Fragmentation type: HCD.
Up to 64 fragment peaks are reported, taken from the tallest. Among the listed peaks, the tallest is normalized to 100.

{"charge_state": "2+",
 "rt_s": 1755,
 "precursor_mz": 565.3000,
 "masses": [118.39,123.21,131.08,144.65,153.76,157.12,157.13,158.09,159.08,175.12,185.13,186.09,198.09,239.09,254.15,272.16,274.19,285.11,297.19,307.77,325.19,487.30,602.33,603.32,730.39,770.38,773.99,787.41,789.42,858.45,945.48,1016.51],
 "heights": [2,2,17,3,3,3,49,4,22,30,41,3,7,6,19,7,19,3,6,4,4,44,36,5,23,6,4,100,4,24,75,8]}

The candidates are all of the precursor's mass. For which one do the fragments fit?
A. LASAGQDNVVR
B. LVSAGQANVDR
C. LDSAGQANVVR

Pick A, LASAGQDNVVR. Ion types: b and y; matched: 11 for A, 2 for B and 4 for C.

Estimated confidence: probable, 90%
Interpreted peaks: y1+ 175.12; y2+ 274.19; y4+ 487.30; y5+ 602.33; y6+ 730.39; y7+ 787.41; y8+ 858.45; y9+ 945.48; y10+ 1016.51; b2+ 185.13; b3+ 272.16; y1-NH3+ 158.09; y7-NH3+ 770.38; b3-H2O+ 254.15; b4-H2O+ 325.19; a2+ 157.13; internal AS-CO 131.08; internal AS 159.08; internal GQ 186.09